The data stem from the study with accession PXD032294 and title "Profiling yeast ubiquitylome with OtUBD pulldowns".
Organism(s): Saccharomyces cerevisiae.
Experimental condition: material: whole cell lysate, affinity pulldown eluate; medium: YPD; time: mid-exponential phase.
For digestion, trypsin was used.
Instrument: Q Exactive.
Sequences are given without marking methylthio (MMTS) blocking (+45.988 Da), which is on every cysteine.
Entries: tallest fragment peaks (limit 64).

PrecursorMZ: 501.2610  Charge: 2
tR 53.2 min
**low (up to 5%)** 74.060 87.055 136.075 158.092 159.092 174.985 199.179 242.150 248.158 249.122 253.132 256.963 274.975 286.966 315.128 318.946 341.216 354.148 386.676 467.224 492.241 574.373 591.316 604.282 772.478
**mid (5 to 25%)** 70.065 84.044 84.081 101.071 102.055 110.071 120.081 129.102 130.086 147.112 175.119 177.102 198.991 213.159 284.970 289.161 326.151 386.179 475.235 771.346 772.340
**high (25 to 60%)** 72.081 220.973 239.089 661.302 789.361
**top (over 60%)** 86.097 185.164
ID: VIQGEWNR
Estimated confidence: secure, 99%
Chemical formula: C44H68N14O13 | Precursor mass error: -1.6 ppm | Explained intensity: 62% | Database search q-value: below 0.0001 | Source protein: Nucleoporin NUP157 (NUP157, P40064) | Location: 1233-1240 | Taxon: Saccharomyces cerevisiae | Order not shown by the fragments: V1-I2
Peaks accounted for: 86.097 [L/I immonium]; 185.164 [a2]; 789.361 [y6]; 661.302 [y5]; 72.081 [V immonium]; 386.179 [y6-H2O^2]; 772.340 [y6-NH3]; 101.071 [Q immonium]; 213.159 [b2]; 175.119 [y1]; 84.044 [E-H2O immonium]; 475.235 [y3]; 102.055 [E immonium]; 771.346 [y6-H2O]; 289.161 [y2]; 604.282 [y4]; 341.216 [b3]; 159.092 [W immonium]; 242.150 [int(IQ)]; 87.055 [N immonium]; 158.092 [y1-NH3]; 315.128 [int(QGE)]